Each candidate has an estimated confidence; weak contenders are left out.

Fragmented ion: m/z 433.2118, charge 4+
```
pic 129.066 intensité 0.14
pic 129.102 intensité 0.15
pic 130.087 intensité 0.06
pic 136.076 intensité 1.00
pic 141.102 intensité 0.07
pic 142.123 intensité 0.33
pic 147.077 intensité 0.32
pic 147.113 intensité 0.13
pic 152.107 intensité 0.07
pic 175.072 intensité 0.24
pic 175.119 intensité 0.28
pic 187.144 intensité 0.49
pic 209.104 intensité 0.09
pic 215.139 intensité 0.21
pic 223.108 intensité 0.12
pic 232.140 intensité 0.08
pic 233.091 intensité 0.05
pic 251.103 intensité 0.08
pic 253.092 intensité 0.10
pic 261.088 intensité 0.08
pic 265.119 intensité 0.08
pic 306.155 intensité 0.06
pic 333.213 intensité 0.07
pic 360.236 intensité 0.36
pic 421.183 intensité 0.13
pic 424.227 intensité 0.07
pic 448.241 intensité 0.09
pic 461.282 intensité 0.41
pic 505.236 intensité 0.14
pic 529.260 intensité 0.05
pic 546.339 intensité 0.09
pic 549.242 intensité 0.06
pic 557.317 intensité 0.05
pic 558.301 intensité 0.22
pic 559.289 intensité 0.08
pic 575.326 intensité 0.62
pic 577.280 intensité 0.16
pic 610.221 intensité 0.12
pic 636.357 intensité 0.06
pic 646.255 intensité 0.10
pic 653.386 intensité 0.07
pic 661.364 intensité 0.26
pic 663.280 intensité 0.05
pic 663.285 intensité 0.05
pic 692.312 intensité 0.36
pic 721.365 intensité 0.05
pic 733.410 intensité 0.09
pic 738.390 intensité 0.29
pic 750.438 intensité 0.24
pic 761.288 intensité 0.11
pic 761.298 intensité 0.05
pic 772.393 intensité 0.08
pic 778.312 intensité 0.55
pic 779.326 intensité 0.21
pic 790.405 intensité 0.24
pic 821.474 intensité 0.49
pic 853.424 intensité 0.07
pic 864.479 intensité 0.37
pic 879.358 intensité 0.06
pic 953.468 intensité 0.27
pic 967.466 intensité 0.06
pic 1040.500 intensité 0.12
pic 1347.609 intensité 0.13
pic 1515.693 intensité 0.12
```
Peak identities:
| m/z | ion |
|---|---|
| 175.119 | y1 +R |
| 360.236 | y3 +GK |
| 461.282 | y4 +T |
| 575.326 | y5 +N |
| 738.390 | y6 +Y |
| 853.424 | y7 +D |
| 967.466 | y8 +N |
| 1347.609 | y11 +HDQ |
| 1515.693 | y13 +PA |
| 215.139 | b2 +IT |
| 557.317 | y5-H2O |
| 558.301 | y5-NH3 |
| 721.365 | y6-NH3 |
| 187.144 | a2 |
| 577.280 | precursor+++ |
| 306.155 | internal PAH |
| 421.183 | internal PAHD |
| 549.242 | internal PAHDQ |
| 663.285 | internal PAHDQN |
| 136.076 | Imm-Y |
Candidate: ITPAHDQNDYNTGKR (99%)
Modified residues: none; Chemical formula: C72H112N24O26; From protein: Valine--tRNA ligase, mitochondrial (VAS1, P07806); Precursor neutral mass: 1728.818 Da; Residues the ladder does not order: I1-T2, P3-A4, H5-Q7, G13-K14

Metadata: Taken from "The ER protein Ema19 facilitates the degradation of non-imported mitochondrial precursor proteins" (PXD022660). The study's record names Chlamydomonas reinhardtii and Saccharomyces cerevisiae. Experimental condition: material: cell lysate; medium: full medium with 2% glucose; extract: GFP-Trap co-immunoprecipitation, on-bead tryptic digest. Digest: trypsin. Instrument: Q Exactive HF. The peak lists were processed by MaxQuant, which moves fragments of known charge to their 1+ m/z.